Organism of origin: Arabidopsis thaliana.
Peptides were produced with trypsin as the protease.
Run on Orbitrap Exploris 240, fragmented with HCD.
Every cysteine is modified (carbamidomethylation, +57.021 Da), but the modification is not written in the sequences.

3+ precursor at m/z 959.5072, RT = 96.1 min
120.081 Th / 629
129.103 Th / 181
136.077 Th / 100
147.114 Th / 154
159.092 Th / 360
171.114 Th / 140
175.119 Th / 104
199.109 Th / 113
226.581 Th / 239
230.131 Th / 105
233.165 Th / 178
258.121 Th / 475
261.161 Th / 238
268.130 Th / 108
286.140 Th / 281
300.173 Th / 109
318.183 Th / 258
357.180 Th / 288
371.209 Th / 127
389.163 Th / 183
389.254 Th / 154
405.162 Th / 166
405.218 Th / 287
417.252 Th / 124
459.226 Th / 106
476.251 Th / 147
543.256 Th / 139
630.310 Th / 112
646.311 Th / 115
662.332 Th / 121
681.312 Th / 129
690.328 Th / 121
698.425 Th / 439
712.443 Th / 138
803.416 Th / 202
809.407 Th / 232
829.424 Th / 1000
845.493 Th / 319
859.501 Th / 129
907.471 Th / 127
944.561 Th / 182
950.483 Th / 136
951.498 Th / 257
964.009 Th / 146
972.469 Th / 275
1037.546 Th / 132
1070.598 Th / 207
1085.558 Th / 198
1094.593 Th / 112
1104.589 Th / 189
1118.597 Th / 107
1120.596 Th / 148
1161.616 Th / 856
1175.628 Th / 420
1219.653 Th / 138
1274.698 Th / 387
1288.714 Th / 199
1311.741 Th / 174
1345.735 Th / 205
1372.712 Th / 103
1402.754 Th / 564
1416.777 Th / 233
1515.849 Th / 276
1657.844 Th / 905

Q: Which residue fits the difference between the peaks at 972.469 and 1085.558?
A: The gap comes to 113.089. The residue that fits is leucine or isoleucine (L/I), residue mass 113.084.

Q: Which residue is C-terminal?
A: Lysine, K.

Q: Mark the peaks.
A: 147.114: y1 +K, 681.312: y5, 809.407: y6 +K, 972.469: y7 +Y, 1085.558: y8 +L, 1372.712: y11 +SSL, 1657.844: y14 +PTS, 829.424: y14 2+, 907.471: y16 2+ +GV, 964.009: y17 2+ +L, 1037.546: y18 2+ +F, 690.328: b6, 803.416: b7 +L, 950.483: b8 +F, 1120.596: b10 +LG, 1219.653: b11 +V, 129.103: y1-H2O, 405.218: y3-H2O, 662.332: a6, 286.140: N[Deamidated]GL internal, 318.183: FLG internal, 357.180: N[Deamidated]GLA internal, 371.209: LAW internal, 417.252: FLGV internal, 120.081: imm F, 136.077: imm Y, 159.092: imm W

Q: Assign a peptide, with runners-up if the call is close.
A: FN[Deamidated]GLAWLFLGVPTSSSLLYKEEFEK
How sure: highly likely
Could also be: none

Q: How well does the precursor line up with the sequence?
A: The calculated m/z is 959.4967, so the error is +10.9 ppm.

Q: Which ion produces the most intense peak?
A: That peak, m/z 829.424, is y14 2+: the last 14 residues (PTSSSLLYKEEFEK), charge 2+.

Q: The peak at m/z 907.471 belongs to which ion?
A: For m/z 907.471, the assignment is y16 2+: the last 16 residues (GVPTSSSLLYKEEFEK), charge 2+.